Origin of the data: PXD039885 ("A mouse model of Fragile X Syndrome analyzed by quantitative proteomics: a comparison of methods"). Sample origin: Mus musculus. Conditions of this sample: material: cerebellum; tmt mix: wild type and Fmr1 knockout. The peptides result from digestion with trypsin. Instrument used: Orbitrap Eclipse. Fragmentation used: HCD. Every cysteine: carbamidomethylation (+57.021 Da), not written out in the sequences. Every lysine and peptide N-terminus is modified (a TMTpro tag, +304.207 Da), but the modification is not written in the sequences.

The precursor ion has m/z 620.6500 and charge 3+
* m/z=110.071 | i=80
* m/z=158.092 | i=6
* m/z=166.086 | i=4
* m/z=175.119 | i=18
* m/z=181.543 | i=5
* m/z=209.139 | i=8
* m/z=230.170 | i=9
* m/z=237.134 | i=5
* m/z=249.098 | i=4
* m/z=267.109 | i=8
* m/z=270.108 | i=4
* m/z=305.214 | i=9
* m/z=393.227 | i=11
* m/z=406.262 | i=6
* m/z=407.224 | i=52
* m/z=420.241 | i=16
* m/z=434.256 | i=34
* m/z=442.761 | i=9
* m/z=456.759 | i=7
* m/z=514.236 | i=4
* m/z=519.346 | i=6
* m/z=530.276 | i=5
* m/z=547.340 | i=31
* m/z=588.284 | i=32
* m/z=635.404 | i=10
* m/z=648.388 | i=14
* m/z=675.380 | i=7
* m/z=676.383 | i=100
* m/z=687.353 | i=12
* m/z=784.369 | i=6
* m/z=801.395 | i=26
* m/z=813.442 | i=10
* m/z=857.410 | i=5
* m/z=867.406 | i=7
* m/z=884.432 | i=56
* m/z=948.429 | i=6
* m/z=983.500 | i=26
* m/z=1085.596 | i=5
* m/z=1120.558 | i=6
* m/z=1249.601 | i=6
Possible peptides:
- EIEHVM(ox)NVGNQNR	0.99
Chemical formula: C70[13C]7H127N23[15N]2O26S | Calculated monoisotopic mass: 1858.9280 Da | Protein: Kinesin-like protein KIF3B (Kif3b, Q61771) | Protein positions: 189-201 | Species: Mus musculus | Stretches of unproven order: G9-N12
Ions assigned:
* m/z=110.071 | i=80 | ann=Imm-H
* m/z=158.092 | i=6 | ann=y1-NH3
* m/z=166.086 | i=4 | ann=unassigned
* m/z=175.119 | i=18 | ann=y1
* m/z=181.543 | i=5 | ann=unassigned
* m/z=209.139 | i=8 | ann=internal HV-CO
* m/z=230.170 | i=9 | ann=unassigned
* m/z=237.134 | i=5 | ann=internal HV
* m/z=249.098 | i=4 | ann=internal EH-H2O
* m/z=267.109 | i=8 | ann=internal EH
* m/z=270.108 | i=4 | ann=unassigned
* m/z=305.214 | i=9 | ann=tag ion
* m/z=393.227 | i=11 | ann=unassigned
* m/z=406.262 | i=6 | ann=a1
* m/z=407.224 | i=52 | ann=b4²⁺
* m/z=420.241 | i=16 | ann=unassigned
* m/z=434.256 | i=34 | ann=b1
* m/z=442.761 | i=9 | ann=unassigned
* m/z=456.759 | i=7 | ann=b5²⁺
* m/z=514.236 | i=4 | ann=y4-NH3
* m/z=519.346 | i=6 | ann=a2
* m/z=530.276 | i=5 | ann=b6²⁺
* m/z=547.340 | i=31 | ann=b2
* m/z=588.284 | i=32 | ann=y5
* m/z=635.404 | i=10 | ann=unassigned
* m/z=648.388 | i=14 | ann=a3
* m/z=675.380 | i=7 | ann=unassigned
* m/z=676.383 | i=100 | ann=b3
* m/z=687.353 | i=12 | ann=y6
* m/z=784.369 | i=6 | ann=y7-NH3
* m/z=801.395 | i=26 | ann=y7
* m/z=813.442 | i=10 | ann=b4
* m/z=857.410 | i=5 | ann=unassigned
* m/z=867.406 | i=7 | ann=unassigned
* m/z=884.432 | i=56 | ann=y8-CH4SO
* m/z=948.429 | i=6 | ann=y8
* m/z=983.500 | i=26 | ann=y9-CH4SO
* m/z=1085.596 | i=5 | ann=unassigned
* m/z=1120.558 | i=6 | ann=y10-CH4SO
* m/z=1249.601 | i=6 | ann=y11-CH4SO